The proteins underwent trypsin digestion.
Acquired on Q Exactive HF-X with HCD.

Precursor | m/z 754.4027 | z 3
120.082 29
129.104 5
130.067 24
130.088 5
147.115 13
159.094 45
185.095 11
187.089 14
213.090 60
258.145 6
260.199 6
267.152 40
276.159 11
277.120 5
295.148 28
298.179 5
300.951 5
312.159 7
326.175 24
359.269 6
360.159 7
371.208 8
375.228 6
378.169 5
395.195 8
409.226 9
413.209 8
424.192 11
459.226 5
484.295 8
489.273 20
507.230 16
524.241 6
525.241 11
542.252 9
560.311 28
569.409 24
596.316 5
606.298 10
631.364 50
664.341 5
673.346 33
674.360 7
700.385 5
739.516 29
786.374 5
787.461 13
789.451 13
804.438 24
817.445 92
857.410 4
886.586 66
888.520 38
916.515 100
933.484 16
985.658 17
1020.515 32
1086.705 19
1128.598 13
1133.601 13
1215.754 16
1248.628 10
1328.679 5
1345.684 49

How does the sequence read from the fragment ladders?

Precursor record: m/z 754.4027 | charge 3+ | neutral mass 2260.186 Da.

y ladder, read from the C-terminal end, beginning with water plus a proton (19.018):
y1 147.115: +128.097 = K
y2 276.159: +129.044 = E
y3 375.228: +99.069 = V
y4 489.273: +114.045 = N
y5 560.311: +71.038 = A
y7 804.438: +244.127 = perhaps F + P, or L/I + M (order unknown)
y8 933.484: +129.046 = E
y9 1020.515: +87.031 = S
y10 1133.601: +113.086 = L/I
y11 1248.628: +115.027 = D
y12 1345.684: +97.056 = P
Remaining mass between the last y ion and MH+: 915.51 = a gap, not read here

b fragments, read from the N-terminus, starting with one proton (1.007):
b? 371.208: +370.201 = a gap, not read here
b? 484.295: +113.087 = L/I
b? 631.364: +147.069 = F
b? 817.445: +186.081 = W
b? 916.515: +99.070 = V
b? 1128.598: +212.083 = perhaps D + P (order unknown)

Combined: <gap 370.201>LFWVPDLSE<gap 244.127>ANVEK. These steps give only the mass of each gap. Mass does not tell L from I, so L stands for either.

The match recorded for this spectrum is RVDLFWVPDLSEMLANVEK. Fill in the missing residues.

RVD weighs 370.196, for the gap of 370.201.
ML weighs 244.125, for the gap of 244.127.
Total: 2260.156 Da calculated, 2260.186 Da from the precursor.

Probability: 99%
Peak labels:
120.08  F immonium
129.10  y1-18
130.09  y1-17
147.12  y1
159.09  W immonium
185.10  PD-28 internal
213.09  PD internal
258.15  y2-18
276.16  y2
312.16  VPD internal
326.18  PDL internal
371.21  b3
375.23  y3
409.23  b6^2+
413.21  PDLS internal
484.30  b4
489.27  y4
542.25  PDLSE internal
560.31  y5
631.36  b5
664.34  y12-18^2+
673.35  y12^2+
789.45  a6
804.44  y7
817.45  b6
888.52  a7
916.52  b7
933.48  y8
1020.52  y9
1128.60  b9
1133.60  y10
1248.63  y11
1345.68  y12